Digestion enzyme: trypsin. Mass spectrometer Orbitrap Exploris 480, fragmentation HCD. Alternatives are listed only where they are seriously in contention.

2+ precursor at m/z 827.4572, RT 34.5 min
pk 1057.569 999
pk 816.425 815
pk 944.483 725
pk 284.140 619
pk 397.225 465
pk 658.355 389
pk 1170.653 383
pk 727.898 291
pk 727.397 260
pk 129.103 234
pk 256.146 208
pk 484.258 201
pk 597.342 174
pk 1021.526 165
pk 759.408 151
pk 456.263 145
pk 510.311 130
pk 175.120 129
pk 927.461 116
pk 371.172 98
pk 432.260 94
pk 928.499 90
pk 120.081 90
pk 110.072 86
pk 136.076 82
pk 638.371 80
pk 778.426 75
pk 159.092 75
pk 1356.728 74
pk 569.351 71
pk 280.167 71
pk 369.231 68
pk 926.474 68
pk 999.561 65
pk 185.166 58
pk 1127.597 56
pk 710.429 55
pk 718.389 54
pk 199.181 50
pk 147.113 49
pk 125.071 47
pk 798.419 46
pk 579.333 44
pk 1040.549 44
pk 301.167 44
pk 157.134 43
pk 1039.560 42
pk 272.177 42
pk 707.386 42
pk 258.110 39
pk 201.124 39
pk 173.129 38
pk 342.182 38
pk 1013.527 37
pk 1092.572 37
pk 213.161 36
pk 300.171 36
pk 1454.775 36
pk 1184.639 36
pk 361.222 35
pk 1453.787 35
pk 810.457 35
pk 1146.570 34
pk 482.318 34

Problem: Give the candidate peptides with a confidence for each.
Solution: LSPWILQGTPEASVR [0.99]

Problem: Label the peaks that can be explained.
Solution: y10 (1057.569) | y8 (816.425) | y9 (944.483) | int. PW (284.140) | int. PWI (397.225) | y6 (658.355) | y11 (1170.653) | y13^2+ isotope (727.898) | y13^2+ (727.397) | int. PW-28 (256.146) | b4 (484.258) | b5 (597.342) | y7 (759.408) | a4 (456.263) | int. PWIL (510.311) | y1 (175.120) | y9-17 (927.461) | int. SPW (371.172) | y4 (432.260) | int. PWILQ (638.371) | imm W (159.092) | y12 (1356.728) | a5 (569.351) | b3-18 (280.167) | y9-18 (926.474) | b6 (710.429) | y13-18^2+ (718.389) | y8-18 (798.419) | b5-18 (579.333) | y10-17 (1040.549) | y10-18 (1039.560) | int. WI-28 (272.177) | b2 (201.124) | a2 (173.129) | int. WI (300.171) | y3 (361.222) | y13 (1453.787)

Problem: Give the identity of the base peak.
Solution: The ion at m/z 1057.569 is y10, corresponding to the last 10 residues (LQGTPEASVR), charge 1+.

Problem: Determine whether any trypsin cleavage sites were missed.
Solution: None present.

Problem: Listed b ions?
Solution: b2, b4, b5 and b6.